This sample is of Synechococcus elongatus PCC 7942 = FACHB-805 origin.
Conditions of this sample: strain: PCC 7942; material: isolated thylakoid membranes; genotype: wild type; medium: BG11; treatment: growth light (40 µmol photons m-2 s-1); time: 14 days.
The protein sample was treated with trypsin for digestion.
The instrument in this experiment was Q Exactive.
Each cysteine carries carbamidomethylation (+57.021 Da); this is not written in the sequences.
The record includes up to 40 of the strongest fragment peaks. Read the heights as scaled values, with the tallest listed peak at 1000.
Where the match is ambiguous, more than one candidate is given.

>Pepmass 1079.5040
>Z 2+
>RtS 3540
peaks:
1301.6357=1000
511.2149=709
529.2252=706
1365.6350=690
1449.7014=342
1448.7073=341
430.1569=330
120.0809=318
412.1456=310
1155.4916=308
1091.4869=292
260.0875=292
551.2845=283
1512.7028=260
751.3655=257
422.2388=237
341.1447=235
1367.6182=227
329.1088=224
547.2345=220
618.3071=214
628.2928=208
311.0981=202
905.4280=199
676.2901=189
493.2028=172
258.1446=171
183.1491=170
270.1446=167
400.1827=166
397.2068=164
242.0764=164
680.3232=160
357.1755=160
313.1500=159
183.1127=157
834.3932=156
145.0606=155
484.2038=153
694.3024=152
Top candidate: VDGSSTVFPIGEAM[+15.9949]AEEFQK, probability 90%
Precursor mass error: -0.1 ppm | Explained intensity: 59% | Bond coverage: 8 of 19 | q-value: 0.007 | Protein: Phosphate-binding protein (Synpcc7942_2444, Q31KE5) | Location: 43-62 | Protein's organism: Synechococcus elongatus | Neutral mass: 2156.993 Da
Interpreted peaks: {"120.0809": "Imm-F", "242.0764": "internal DGS-H2O", "258.1446": "y2-NH3", "260.0875": "internal DGS", "341.1447": "b4-H2O", "397.2068": "internal PIGE", "422.2388": "y3", "529.2252": "b6-H2O", "547.2345": "b6", "551.2845": "y4", "628.2928": "b7-H2O", "680.3232": "y5", "751.3655": "y6", "834.3932": "y7-CH4SO", "1155.4916": "y10", "1301.6357": "y12-CH4SO", "1365.6350": "y12", "1448.7073": "y13-CH4SO", "1449.7014": "y13-CH4SO isotope", "1512.7028": "y13"}